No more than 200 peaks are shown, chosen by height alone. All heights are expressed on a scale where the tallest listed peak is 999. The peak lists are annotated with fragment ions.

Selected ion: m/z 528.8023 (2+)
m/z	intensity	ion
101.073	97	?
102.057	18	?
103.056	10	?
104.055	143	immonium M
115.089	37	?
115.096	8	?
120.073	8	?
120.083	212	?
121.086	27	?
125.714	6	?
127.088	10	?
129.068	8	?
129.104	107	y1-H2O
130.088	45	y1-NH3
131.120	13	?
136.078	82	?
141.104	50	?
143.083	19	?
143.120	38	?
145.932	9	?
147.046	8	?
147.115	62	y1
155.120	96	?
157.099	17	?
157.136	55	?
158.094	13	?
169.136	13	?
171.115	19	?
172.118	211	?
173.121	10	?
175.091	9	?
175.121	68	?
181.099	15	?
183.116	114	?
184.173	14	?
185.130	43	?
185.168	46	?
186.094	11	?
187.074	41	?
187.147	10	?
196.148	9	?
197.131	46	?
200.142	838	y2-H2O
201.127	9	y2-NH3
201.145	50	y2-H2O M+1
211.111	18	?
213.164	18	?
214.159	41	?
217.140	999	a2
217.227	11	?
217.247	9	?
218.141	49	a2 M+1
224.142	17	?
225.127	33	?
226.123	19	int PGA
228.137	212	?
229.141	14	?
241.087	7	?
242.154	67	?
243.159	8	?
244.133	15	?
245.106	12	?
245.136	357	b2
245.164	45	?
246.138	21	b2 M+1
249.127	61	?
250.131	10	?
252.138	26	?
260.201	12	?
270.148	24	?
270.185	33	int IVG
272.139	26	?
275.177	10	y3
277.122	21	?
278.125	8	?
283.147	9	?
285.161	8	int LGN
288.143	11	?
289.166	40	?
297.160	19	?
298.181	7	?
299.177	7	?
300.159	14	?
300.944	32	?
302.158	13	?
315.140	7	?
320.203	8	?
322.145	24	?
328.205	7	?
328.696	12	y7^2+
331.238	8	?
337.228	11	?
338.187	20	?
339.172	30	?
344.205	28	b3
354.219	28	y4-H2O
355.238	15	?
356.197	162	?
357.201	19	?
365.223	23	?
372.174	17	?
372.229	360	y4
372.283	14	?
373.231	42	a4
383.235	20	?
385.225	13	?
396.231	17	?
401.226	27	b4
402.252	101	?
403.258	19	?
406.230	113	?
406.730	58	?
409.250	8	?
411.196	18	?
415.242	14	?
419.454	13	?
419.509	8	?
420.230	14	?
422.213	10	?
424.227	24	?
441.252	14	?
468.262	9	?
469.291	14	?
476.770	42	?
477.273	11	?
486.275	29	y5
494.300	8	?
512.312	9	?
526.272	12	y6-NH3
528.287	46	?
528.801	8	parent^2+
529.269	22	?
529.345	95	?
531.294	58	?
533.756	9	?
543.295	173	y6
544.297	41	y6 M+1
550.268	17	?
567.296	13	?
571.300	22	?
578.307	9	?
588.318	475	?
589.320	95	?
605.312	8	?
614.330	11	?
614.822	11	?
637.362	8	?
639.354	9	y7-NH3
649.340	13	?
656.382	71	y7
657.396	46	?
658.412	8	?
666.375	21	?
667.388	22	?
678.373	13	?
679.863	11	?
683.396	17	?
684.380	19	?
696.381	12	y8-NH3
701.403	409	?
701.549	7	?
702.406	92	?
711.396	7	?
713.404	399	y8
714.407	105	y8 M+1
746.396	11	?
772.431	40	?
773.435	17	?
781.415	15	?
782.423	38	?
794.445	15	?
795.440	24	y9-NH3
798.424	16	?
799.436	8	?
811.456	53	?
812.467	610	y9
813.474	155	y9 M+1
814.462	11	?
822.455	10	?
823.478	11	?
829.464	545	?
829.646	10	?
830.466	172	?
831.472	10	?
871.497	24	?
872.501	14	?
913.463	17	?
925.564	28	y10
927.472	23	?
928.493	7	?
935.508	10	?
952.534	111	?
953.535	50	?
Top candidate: MIVGLGNPGAK
Confidence: high
Other possibilities: none
Mods: none
Chemical formula: C46H81N13O13S
Monoisotopic mass: 1055.5798 Da
Precursor mass error: +9.7 ppm
Backbone bonds with an ion: 9 of 10
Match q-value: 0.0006
From protein: Peptidyl-tRNA hydrolase (pth, A0AAW8R8D8)
Taxon: Carnobacterium divergens
Precursor neutral mass: 1055.590 Da
Likely co-fragmented peptide: NIQLGELNR/2 at m/z 528.79, with y1 175.121, b2 228.137, y2 289.166, b3 356.197, y3 402.252, y4 531.294, y5 588.318, y6 701.403, y7 829.464

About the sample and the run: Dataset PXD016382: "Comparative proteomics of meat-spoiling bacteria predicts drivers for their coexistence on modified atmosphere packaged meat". Conditions of this sample: material: bacterial cells; medium: meat simulation medium; time: exponential growth phase. enzyme=trypsin. Fragment spectra were generated by HCD and measured on Q Exactive HF-X.